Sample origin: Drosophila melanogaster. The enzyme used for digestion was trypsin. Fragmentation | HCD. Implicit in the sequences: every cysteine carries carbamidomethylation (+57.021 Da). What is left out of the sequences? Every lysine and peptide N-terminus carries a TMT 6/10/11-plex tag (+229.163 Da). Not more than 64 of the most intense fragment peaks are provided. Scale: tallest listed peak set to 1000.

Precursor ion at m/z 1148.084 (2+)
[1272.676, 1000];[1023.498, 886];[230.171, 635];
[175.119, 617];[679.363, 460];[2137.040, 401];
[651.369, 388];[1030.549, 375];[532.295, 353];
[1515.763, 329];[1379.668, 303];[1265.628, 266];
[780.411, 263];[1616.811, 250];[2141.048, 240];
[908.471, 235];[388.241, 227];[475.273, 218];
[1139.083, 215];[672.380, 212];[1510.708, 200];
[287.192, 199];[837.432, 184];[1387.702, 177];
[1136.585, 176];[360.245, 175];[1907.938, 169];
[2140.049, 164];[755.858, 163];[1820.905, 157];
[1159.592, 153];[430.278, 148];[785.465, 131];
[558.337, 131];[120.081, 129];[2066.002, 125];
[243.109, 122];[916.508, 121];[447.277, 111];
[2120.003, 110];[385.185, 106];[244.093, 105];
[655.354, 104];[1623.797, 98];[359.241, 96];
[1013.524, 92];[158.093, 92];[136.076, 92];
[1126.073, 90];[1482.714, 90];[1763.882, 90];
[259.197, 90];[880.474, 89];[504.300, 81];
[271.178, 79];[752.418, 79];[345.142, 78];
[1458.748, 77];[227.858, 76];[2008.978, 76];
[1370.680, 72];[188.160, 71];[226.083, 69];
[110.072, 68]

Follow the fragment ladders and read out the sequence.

Precursor record: m/z 1148.084 | charge 2+ | neutral mass 2294.153 Da.

y series, reading in from the C-terminus, initial value water plus a proton (19.018):
y1 175.119: +156.101 = R
y3 359.241: +184.122 = perhaps A + L/I (order unknown)
y4 430.278: +71.037 = A
y5 558.337: +128.059 = Q
y6 672.380: +114.043 = N
y7 785.465: +113.085 = L/I
y8 916.508: +131.043 = M
y9 1030.549: +114.041 = N
y10 1159.592: +129.043 = E
y11 1272.676: +113.084 = L/I
y12 1387.702: +115.026 = D
y13 1458.748: +71.046 = A
y14 1515.763: +57.015 = G
y15 1616.811: +101.048 = T
y16 1763.882: +147.071 = F
y17 1820.905: +57.023 = G
y18 1907.938: +87.033 = S
y19 2008.978: +101.040 = T
MH+ exceeds the last y ion by 286.18, corresponding to G with the terminal +229.16

Starting from a proton (1.007), the b series reads from the N-terminus:
b1 287.192: +286.185 = G with the terminal +229.16
b2 388.241: +101.049 = T
b3 475.273: +87.032 = S
b4 532.295: +57.022 = G
b5 679.363: +147.068 = F
b6 780.411: +101.048 = T
b7 837.432: +57.021 = G
b8 908.471: +71.039 = A
b9 1023.498: +115.027 = D
b10 1136.585: +113.087 = L/I
b11 1265.628: +129.043 = E
b12 1379.668: +114.040 = N
b13 1510.708: +131.040 = M
b14 1623.797: +113.089 = L/I

The steps fix GTSGFTGADLENMLNQA{184.122}R, where a mass stands for residues that they leave open. L = Leu or Ile.

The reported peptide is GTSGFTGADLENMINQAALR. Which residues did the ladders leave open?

184.122 Da is AL, whose residues add up to 184.121.
The whole peptide comes to 2294.153 Da, against 2294.153 measured.

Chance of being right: 0.99
Explained peaks: 175.119 -> y1 +R, 359.241 -> y3 +AL, 430.278 -> y4 +A, 558.337 -> y5 +Q, 672.380 -> y6 +N, 785.465 -> y7 +I, 916.508 -> y8 +M, 1030.549 -> y9 +N, 1159.592 -> y10 +E, 1272.676 -> y11 +L, 1387.702 -> y12 +D, 1458.748 -> y13 +A, 1515.763 -> y14 +G, 1616.811 -> y15 +T, 1763.882 -> y16 +F, 1820.905 -> y17 +G, 1907.938 -> y18 +S, 2008.978 -> y19 +T, 287.192 -> b1 +G, 388.241 -> b2 +T, 475.273 -> b3 +S, 532.295 -> b4 +G, 679.363 -> b5 +F, 780.411 -> b6 +T, 837.432 -> b7 +G, 908.471 -> b8 +A, 1023.498 -> b9 +D, 1136.585 -> b10 +L, 1265.628 -> b11 +E, 1379.668 -> b12 +N, 1510.708 -> b13 +M, 1623.797 -> b14 +I, 158.093 -> y1-NH3, 271.178 -> y2-NH3, 655.354 -> y6-NH3, 1013.524 -> y9-NH3, 1370.680 -> y12-NH3, 259.197 -> a1, 360.245 -> a2, 447.277 -> a3, 504.300 -> a4, 651.369 -> a5, 752.418 -> a6, 880.474 -> a8, 1482.714 -> a13, 1139.083 -> precursor-H2O^2, 226.083 -> internal EN-H2O, 243.109 -> internal NQ, 244.093 -> internal EN, 345.142 -> internal TGAD, 385.185 -> internal NQAA, 120.081 -> imm F, 230.171 -> whole tag